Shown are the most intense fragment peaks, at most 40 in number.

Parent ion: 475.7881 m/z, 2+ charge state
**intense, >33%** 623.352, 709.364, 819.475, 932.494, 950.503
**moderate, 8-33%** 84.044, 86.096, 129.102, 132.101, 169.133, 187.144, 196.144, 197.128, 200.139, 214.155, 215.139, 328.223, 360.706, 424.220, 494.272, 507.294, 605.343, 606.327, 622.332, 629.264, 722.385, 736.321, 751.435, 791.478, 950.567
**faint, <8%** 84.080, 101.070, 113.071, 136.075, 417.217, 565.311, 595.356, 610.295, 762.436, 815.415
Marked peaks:
132.101	y1 +L
328.223	y3 +PV
751.435	y7
200.139	b2 +KA
623.352	b6
360.706	b7²⁺ +P
819.475	b8 +V
605.343	b6-H2O
606.327	b6-NH3
595.356	a6
791.478	a8
950.567	precursor
424.220	int PPTQ
84.044	immonium Q-NH3
84.080	immonium K-NH3
86.096	immonium L/I
101.070	immonium Q
Candidates:
- KAPPTQPVL, 95%
Theoretical neutral mass: 949.5597 Da
Precursor mass error: +2.1 ppm
Bonds covered: 4 of 8
Protein: YTH domain-containing family protein 3 (YTHDF3, Q7Z739)
Protein's organism: Homo sapiens
Measured neutral mass: 949.562 Da
Further peaks fit a co-eluting peptide: QLSGAGYRV [z=2] - y4 494.272, y5 565.311, y6 622.332, y7 709.364

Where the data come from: The sample was taken from Homo sapiens. Sample conditions: run type: fraction series; strain: SK-N-MC expressing HLA-A*02:01; material: cells; health: Ewing sarcoma; treatment: untreated; extract: HLA class I peptides (bb7.2 immunoprecipitation); fraction: 4. Peptides analyzed as is, no protease digest. Spectra from Orbitrap Fusion.